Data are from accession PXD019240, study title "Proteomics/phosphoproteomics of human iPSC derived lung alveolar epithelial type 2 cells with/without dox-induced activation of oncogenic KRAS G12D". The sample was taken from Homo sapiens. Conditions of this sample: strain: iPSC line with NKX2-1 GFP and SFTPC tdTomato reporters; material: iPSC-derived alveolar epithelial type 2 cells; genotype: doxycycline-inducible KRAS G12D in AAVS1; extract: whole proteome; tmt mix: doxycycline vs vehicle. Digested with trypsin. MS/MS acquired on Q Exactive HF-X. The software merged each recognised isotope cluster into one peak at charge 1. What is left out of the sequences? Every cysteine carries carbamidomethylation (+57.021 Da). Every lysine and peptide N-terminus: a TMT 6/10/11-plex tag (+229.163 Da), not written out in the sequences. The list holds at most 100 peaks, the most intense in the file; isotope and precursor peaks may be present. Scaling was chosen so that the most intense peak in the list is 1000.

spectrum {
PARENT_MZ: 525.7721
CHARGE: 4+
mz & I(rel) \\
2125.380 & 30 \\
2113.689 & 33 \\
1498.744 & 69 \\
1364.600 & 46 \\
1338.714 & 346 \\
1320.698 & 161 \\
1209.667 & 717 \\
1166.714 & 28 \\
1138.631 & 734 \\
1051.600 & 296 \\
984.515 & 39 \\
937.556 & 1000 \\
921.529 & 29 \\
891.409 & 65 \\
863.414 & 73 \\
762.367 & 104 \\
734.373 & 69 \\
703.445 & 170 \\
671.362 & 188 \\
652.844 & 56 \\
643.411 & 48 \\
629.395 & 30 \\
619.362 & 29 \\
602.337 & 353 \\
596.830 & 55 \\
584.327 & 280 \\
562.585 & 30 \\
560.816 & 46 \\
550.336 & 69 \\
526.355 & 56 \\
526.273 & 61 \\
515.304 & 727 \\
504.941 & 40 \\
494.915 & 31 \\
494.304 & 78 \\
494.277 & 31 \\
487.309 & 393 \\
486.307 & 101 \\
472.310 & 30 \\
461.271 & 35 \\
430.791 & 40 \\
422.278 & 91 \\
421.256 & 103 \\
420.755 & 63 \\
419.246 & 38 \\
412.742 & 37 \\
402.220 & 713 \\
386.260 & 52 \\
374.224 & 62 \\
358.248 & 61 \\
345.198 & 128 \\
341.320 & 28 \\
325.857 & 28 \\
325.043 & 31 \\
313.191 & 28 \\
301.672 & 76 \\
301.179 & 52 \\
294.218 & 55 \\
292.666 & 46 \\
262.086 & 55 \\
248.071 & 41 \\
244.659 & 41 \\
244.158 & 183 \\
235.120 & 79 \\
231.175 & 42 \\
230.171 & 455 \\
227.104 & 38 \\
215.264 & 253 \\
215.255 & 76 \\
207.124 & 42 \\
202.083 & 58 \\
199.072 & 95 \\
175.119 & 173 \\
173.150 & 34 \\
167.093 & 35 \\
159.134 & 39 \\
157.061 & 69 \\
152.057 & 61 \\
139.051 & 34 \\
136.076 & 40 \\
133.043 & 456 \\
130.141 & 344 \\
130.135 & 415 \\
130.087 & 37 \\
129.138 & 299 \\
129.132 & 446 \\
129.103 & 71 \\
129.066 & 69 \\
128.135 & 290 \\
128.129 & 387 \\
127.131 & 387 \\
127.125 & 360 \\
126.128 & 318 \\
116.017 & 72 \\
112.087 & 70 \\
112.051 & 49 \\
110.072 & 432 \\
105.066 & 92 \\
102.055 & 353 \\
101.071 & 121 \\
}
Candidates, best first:
* DGISCEASNPHGNKR - firm
Modifications: only the fixed ones | Molecular formula: C80[13C]8H144N26[15N]2O29S | Theoretical neutral mass: 2099.0584 Da | Precursor mass error: +0.4 ppm | Matched intensity: 78% | Bonds covered: 12 of 14 | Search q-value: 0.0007 | Protein match: Basal cell adhesion molecule (BCAM, P50895) | Neutral mass: 2099.059 Da | Residues whose order the peaks leave open: G12-K14
What each peak is:
ion	m/z
y6	937.556
y8	1138.631
b3	515.304
y9	1209.667
b2	402.220
imm. C(cam)	133.043
cleaved tag	230.171
tag reporter	129.132
imm. H	110.072
tag reporter	130.135
a3	487.309
tag reporter	128.129
tag reporter	127.131
tag reporter	127.125
imm. E	102.055
b4	602.337
y10	1338.714
tag reporter	130.141
tag reporter	126.128
tag reporter	129.138
y7	1051.600
tag reporter	128.135
b4-H2O	584.327
y1	175.119
y4	703.445
y10-H2O	1320.698
b1	345.198
b5	762.367
internal-PH	235.120
a6	863.414
imm. R-NH3	112.087
y11	1498.744
a5	734.373
b6	891.409
y5(2+)	420.755
a2	374.224
internal-SN	202.083
y9-NH3(2+)	596.830
y8-H2O(2+)	560.816
internal-PH-CO	207.124
cleaved tag isotope	231.175
internal-SC	248.071
y3-NH3	629.395
internal-NK	472.310
y6(3+)	313.191